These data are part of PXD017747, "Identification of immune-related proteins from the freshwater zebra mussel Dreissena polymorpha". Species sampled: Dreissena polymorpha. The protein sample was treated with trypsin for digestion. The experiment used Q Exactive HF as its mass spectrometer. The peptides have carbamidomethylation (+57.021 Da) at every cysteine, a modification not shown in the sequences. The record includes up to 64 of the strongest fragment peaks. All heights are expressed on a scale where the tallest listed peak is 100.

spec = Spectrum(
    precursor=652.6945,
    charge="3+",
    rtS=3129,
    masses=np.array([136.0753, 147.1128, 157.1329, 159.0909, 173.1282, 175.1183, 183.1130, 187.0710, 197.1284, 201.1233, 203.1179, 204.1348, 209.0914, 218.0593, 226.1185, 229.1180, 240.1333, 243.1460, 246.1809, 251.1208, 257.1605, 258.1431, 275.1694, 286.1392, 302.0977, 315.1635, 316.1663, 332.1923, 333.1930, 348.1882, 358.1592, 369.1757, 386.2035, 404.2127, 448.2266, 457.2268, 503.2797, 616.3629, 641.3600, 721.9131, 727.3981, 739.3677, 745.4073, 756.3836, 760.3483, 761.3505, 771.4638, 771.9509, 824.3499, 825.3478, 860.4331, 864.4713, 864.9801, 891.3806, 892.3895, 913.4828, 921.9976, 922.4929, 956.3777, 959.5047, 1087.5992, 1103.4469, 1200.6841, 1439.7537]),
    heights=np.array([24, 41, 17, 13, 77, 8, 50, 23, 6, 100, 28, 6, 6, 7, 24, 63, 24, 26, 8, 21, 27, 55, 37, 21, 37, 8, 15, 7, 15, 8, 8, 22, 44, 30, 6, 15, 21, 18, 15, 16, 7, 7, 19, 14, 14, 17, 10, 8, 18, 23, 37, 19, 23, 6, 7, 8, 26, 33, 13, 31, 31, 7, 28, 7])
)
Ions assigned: y1 +K at 147.1128, y2 +Q at 275.1694, y3 +E at 404.2127, y4 +V at 503.2797, y5 +L at 616.3629, y6 +E at 745.4073, y7 +D at 860.4331, y8 +V at 959.5047, y9 +K at 1087.5992, y10 +L at 1200.6841, y12 2+ +NK at 721.9131, y15 2+ +GEV at 864.4713, y16 2+ +D at 921.9976, b2 +LD at 229.1180, b3 +G at 286.1392, b7 at 756.3836, b13 2+ at 727.3981, y2-H2O at 257.1605, y3-H2O at 386.2035, y16-NH3 2+ at 913.4828, b7-NH3 at 739.3677, a2 at 201.1233, a3 at 258.1431, internal-GE at 187.0710, internal-NK at 243.1460, internal-DGE at 302.0977, internal-DEL at 358.1592, internal-VDEL at 457.2268, y15 2+ 13C at 864.9801, y16 2+ 13C at 922.4929
Possible peptides:
1. LDGEVNKLKVDELVEQK (99%)
Modified residues: none; Intensity explained: 61%; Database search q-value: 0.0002; From protein: C-type lectin domain-containing protein (DPMN_160542, A0A9D4ENN9)